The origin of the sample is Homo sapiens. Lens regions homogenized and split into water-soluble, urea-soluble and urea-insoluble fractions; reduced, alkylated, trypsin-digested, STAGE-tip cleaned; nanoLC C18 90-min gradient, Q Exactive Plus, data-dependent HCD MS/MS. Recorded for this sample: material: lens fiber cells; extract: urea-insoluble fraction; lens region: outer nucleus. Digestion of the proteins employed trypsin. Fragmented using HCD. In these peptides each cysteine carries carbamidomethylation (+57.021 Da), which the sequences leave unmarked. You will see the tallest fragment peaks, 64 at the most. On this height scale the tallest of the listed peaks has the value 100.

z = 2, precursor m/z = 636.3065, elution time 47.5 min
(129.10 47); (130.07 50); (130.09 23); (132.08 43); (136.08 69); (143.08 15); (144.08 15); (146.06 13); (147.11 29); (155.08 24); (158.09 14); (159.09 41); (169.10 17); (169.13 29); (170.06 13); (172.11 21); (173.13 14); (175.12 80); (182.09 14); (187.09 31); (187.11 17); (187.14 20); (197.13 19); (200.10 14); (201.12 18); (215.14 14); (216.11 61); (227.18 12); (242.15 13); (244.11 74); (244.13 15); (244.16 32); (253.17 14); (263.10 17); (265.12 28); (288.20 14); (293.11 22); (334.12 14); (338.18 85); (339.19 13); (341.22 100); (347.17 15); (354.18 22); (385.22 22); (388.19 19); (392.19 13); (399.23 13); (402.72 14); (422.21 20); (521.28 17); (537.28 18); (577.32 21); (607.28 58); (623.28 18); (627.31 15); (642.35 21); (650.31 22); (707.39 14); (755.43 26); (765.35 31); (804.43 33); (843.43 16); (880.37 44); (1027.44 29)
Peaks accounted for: none made
Best candidate: unassigned
Neutral mass: 1270.598 Da